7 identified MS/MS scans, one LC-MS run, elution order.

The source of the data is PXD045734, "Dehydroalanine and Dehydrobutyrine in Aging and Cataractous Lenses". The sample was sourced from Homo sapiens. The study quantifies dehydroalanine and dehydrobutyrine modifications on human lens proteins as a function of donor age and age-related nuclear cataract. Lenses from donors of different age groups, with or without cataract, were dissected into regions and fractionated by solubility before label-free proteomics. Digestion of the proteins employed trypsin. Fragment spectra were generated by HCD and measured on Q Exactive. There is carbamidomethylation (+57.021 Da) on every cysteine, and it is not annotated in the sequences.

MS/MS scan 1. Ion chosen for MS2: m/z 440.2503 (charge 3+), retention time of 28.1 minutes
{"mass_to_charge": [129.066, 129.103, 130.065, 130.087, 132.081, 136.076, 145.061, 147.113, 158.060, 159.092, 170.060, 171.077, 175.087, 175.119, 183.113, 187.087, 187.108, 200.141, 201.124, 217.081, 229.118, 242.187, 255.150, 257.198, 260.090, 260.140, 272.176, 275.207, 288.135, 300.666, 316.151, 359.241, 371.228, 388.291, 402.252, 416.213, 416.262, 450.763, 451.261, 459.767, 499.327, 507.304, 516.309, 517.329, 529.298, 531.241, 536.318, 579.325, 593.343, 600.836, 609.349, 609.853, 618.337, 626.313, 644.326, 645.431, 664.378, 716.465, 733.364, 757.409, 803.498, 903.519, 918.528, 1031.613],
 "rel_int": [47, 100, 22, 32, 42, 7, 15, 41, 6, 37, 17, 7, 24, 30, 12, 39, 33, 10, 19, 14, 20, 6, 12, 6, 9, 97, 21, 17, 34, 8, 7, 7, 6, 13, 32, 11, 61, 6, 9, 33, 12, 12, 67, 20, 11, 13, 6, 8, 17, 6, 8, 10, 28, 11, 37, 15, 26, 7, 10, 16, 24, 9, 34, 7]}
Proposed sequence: TWLDSAKEIKK, 0.99
Chemical formula: C60H99N15O18; From protein: Protein 4.1 (EPB41, P11171); Species: Homo sapiens
Fragment assignments:
129.103: y1-H2O
260.140: a2
516.309: y9++
147.113: y1
159.092: imm W
288.135: b2
918.528: y8
459.767: y8++
402.252: y7++
130.087: y1-NH3
803.498: y7
229.118: int. LD
517.329: y4
201.124: int. LD-CO
275.207: y2
645.431: y5
388.291: y3
507.304: y9-H2O++
499.327: y4-H2O
416.213: int. SAKE
200.141: int. AK
609.853: y10++ isotope
609.349: y10++
716.465: y6
316.151: int. LDS
1031.613: y9
371.228: int. KEI
242.187: int. IK
450.763: y8-H2O++
600.836: y10-NH3++
257.198: y2-H2O

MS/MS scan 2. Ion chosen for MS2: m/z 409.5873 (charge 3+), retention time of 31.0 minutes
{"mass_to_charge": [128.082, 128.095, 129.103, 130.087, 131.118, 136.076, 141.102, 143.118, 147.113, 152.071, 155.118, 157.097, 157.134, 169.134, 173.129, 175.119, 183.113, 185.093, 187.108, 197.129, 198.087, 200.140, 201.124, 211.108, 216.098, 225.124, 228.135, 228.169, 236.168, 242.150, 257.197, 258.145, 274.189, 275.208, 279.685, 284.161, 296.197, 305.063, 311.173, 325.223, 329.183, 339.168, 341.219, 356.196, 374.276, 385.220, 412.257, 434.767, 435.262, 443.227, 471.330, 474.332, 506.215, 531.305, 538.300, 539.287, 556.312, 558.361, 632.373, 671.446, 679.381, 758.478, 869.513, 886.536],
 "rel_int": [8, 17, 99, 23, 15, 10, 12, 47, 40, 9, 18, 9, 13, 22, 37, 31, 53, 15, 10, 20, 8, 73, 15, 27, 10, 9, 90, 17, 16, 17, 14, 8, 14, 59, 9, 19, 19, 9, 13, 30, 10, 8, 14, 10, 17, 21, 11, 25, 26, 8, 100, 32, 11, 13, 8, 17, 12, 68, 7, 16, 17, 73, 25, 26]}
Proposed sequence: LNIQSLSPVKK, 0.99
Chemical formula: C55H99N15O16; From protein: Periaxin (PRX, Q9BXM0); Species: Homo sapiens
Fragment assignments:
471.330: y4
129.103: y1-H2O
228.135: b2
200.140: a2
758.478: y7
558.361: y5
275.208: y2
183.113: int. SL-H2O
147.113: y1
173.129: int. SL-CO
325.223: int. PVK
211.108: b2-NH3
886.536: y8
435.262: y8-NH3++
869.513: y8-NH3
434.767: y8-H2O++
130.087: y1-NH3
169.134: int. PV-CO
197.129: int. PV
284.161: int. SPV
228.169: int. VK
374.276: y3
539.287: b5-NH3
242.150: int. IQ
671.446: y6
236.168: y4++
185.093: int. SP
201.124: int. SL
341.219: b3
257.197: y2-H2O
311.173: int. IQS-H2O
556.312: b5
412.257: int. SPVK
216.098: int. QS
356.196: int. NIQ
329.183: int. IQS
279.685: y5++
157.097: int. SP-CO
443.227: int. NIQS
198.087: int. QS-H2O
538.300: b5-H2O

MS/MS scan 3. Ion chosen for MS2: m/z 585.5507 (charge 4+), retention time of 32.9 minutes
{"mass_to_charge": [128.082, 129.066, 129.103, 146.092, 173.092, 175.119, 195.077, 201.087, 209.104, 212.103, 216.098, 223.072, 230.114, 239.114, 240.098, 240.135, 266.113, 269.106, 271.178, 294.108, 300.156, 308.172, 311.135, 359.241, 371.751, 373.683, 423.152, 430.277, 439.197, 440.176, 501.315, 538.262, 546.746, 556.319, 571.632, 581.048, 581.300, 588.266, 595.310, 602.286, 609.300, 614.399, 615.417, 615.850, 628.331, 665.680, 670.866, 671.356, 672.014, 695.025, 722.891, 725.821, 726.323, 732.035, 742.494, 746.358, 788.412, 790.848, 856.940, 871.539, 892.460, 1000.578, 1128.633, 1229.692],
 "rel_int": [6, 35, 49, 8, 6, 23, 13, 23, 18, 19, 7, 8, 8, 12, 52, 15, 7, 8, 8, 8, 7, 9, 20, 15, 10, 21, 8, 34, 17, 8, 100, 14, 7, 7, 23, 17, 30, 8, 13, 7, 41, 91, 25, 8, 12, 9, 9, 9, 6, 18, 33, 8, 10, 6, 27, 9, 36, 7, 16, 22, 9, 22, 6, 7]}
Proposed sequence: QQAEVAHMSQTQEEKLAAALR, 0.99
Chemical formula: C97H163N31O34S; From protein: Phakinin (BFSP2, Q13515); Species: Homo sapiens
Fragment assignments:
501.315: y5
614.399: y6
240.098: b2-NH3
609.300: b6-H2O
788.412: y14++
430.277: y4
722.891: y13++
581.300: precursor-NH3++++
742.494: y7
571.632: y15+++
201.087: int. AE
175.119: y1
871.539: y8
1000.578: y9
373.683: b7-H2O++
311.135: b3-NH3
212.103: int. QT-H2O
695.025: y19+++
209.104: int. AH
439.197: b4-H2O
581.048: precursor-H2O++++
856.940: y15++
359.241: y3
538.262: b5-H2O
595.310: y16+++
628.331: y17+++
239.114: b2-H2O
726.323: b13-NH3++
371.751: y7++
308.172: int. VAH
670.866: y12-NH3++
892.460: y16++
746.358: b7-H2O
269.106: int. HM
230.114: int. QT
725.821: b13-H2O++
440.176: b4-NH3
271.178: y2-NH3
300.156: int. AEV
216.098: int. SQ
546.746: b10-H2O++
1229.692: y11
1128.633: y10
173.092: int. AE-CO

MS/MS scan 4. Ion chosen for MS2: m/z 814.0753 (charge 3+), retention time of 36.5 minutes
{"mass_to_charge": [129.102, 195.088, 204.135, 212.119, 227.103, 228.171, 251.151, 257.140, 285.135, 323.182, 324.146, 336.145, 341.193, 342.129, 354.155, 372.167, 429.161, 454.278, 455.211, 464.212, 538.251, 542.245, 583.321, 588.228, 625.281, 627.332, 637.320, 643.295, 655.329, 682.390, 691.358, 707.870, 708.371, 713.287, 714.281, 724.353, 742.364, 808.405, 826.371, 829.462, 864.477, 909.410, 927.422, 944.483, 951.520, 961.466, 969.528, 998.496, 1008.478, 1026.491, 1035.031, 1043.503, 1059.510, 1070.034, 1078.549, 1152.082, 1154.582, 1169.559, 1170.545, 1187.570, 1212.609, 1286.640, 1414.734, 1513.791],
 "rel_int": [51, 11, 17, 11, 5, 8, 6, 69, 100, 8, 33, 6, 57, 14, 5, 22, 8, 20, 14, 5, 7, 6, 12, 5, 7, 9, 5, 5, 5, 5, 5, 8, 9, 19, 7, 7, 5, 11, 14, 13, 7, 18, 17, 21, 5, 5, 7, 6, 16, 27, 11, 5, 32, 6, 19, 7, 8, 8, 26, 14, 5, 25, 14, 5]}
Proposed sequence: HFSPEDLTVKVQDDFVEIHGK, 0.99
Chemical formula: C110H166N28O35; From protein: Alpha-crystallin A chain (CRYAA, P02489); Species: Homo sapiens
Fragment assignments:
285.135: b2
257.140: a2
341.193: y3
129.102: y1-H2O
1059.510: y9
1026.491: b9
1170.545: y10-NH3
1286.640: y11
372.167: b3
944.483: y8
454.278: y4
713.287: b6
1078.549: y19++
909.410: b8-H2O
204.135: y2
927.422: b8
1008.478: b9-H2O
455.211: b8-H2O++
1414.734: y12
342.129: int. PED
1187.570: y10
826.371: b7
829.462: y7
583.321: y5
1035.031: y18++
195.088: int. HG
808.405: precursor-NH3+++
627.332: b11++
708.371: y12++ isotope
323.182: y3-H2O
1154.582: b10
707.870: y12++
429.161: int. SPED
228.171: int. VK
1169.559: y10-H2O
1152.082: y20++
864.477: y15++
251.151: int. IH
998.496: a9
1070.034: y19-NH3++
464.212: b8++
354.155: b3-H2O
227.103: int. PE
691.358: b12++
1513.791: y13
682.390: y6
655.329: int. PEDLTV

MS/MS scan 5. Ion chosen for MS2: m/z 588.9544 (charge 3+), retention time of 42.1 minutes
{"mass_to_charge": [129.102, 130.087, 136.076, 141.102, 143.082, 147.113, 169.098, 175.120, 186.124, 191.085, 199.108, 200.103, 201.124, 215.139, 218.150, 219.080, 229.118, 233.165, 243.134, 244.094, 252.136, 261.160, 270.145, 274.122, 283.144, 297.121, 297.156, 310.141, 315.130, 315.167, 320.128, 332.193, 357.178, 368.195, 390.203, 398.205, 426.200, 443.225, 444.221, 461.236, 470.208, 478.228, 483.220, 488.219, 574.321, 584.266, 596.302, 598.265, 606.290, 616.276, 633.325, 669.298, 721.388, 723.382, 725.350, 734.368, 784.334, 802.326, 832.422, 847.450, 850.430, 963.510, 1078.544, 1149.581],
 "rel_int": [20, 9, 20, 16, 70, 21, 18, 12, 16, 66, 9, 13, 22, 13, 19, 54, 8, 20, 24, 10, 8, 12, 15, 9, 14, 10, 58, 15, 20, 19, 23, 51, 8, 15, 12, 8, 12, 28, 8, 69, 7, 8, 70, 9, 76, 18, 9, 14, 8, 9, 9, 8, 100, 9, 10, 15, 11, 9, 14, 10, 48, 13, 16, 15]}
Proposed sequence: SMTPAQADLEFLENAK, 0.99
Chemical formula: C76H121N19O27S; From protein: Protein 4.1 (EPB41, P11171); Species: Homo sapiens
Fragment assignments:
721.388: y6
574.321: y5
483.220: int. PAQAD
461.236: y4
191.085: a2
297.156: int. PAQ
219.080: b2
332.193: y3
850.430: y7
443.225: y4-H2O
243.134: int. LE
320.128: b3
201.124: y2-NH3
147.113: y1
233.165: int. FL-CO
129.102: y1-H2O
315.130: int. QAD
218.150: y2
315.167: y3-NH3
169.098: int. PA
1078.544: y9
141.102: int. PA-CO
270.145: int. TPA
368.195: int. PAQA
1149.581: y10
832.422: y7-H2O
598.265: b6-H2O
215.139: int. LE-CO
963.510: y8
200.103: int. AQ
261.160: int. FL
390.203: int. LEF
784.334: b8-H2O
244.094: int. EN
199.108: int. TP
616.276: b6
130.087: y1-NH3
488.219: b5
596.302: int. PAQADL
398.205: int. TPAQ
229.118: int. DL
252.136: int. TPA-H2O
669.298: b7-H2O
357.178: int. LEN
470.208: b5-H2O

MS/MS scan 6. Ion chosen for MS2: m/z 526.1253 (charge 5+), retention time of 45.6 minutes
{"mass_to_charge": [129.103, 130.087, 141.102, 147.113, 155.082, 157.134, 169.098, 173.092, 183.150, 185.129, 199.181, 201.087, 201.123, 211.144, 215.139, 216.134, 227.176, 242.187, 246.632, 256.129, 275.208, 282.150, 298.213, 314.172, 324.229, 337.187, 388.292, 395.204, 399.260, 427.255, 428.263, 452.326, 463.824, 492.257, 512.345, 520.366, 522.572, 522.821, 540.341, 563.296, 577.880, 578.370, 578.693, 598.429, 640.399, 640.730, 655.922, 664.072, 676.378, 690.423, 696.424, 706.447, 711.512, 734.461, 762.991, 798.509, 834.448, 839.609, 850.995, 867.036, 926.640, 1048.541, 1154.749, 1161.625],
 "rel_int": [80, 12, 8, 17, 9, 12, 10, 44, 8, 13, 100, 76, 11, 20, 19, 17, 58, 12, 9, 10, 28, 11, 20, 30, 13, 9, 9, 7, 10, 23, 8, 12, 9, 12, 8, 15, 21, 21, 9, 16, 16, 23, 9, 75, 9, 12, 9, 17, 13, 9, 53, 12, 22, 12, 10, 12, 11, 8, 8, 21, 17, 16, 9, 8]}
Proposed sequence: LLAELPASVHALTGVDLSKIPLIKK, 0.99
Chemical formula: C122H212N30O33; From protein: Flotillin-2 (FLOT2, Q14254); Species: Homo sapiens
Fragment assignments:
199.181: a2
129.103: y1-H2O
201.087: int. AE
598.429: y5
227.176: b2
696.424: y20+++
173.092: int. AE-CO
314.172: int. LAE
275.208: y2
427.255: b4
711.512: y6
867.036: y16++
211.144: int. LP
298.213: b3
215.139: int. LT
147.113: y1
664.072: y19+++
926.640: y8
216.134: int. SK
577.880: y10++
563.296: int. PASVHA
520.366: y9++
185.129: int. LA
324.229: int. IPL
640.730: y18+++ isotope
706.447: y13++
492.257: int. PASVH
157.134: int. LA-CO
798.509: y15++
242.187: int. KI
452.326: int. KIPL
130.087: y1-NH3
201.123: int. LS
169.098: int. PA
399.260: a4
256.129: int. PAS
762.991: y14++
463.824: y8++
640.399: y18+++
540.341: b5
690.423: b7-H2O
1154.749: y10
388.292: y3
655.922: y12++
183.150: int. LP-CO
141.102: int. PA-CO
512.345: a5
839.609: y7
395.204: int. ASVH

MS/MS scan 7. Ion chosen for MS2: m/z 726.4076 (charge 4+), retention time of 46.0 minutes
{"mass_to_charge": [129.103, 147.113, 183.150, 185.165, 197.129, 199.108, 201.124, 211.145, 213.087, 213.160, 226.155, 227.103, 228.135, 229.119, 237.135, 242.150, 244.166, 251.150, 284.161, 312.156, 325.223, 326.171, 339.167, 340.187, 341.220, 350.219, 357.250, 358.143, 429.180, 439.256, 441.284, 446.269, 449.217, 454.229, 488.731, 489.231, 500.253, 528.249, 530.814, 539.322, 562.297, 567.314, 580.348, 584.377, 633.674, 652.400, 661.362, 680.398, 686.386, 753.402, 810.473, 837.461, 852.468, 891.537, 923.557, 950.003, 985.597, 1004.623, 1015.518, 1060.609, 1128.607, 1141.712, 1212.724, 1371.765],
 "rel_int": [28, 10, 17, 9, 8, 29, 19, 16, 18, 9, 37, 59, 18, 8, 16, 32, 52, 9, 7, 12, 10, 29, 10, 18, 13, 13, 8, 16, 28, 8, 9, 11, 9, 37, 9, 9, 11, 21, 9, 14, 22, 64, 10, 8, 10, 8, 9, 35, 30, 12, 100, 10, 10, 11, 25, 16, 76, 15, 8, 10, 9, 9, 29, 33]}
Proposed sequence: LPEVQLPKVPEMAVPDVHLPEVQLPK, 0.99
Chemical formula: C134H220N32O37S; From protein: Periaxin (PRX, Q9BXM0); Species: Homo sapiens
Fragment assignments:
810.473: y7
567.314: b5
244.166: y2
454.229: int. PEVQ
226.155: y2-H2O
680.398: b6
1371.765: y12
686.386: y12++
326.171: int. PEV
129.103: y1-H2O
429.180: int. PEMA
923.557: y8
562.297: int. PDVHL
528.249: int. PEMAV
340.187: b3
183.150: a2
950.003: y17++
358.143: int. PEM
211.145: b2
1004.623: b9
539.322: a5
341.220: int. VQL
350.219: int. VHL
312.156: int. VPD
580.348: y10++
1060.609: y9
147.113: y1
325.223: int. PKV
633.674: y17+++
449.217: int. PDVH
530.814: y9++
357.250: y3
584.377: y5
652.400: a6
439.256: b4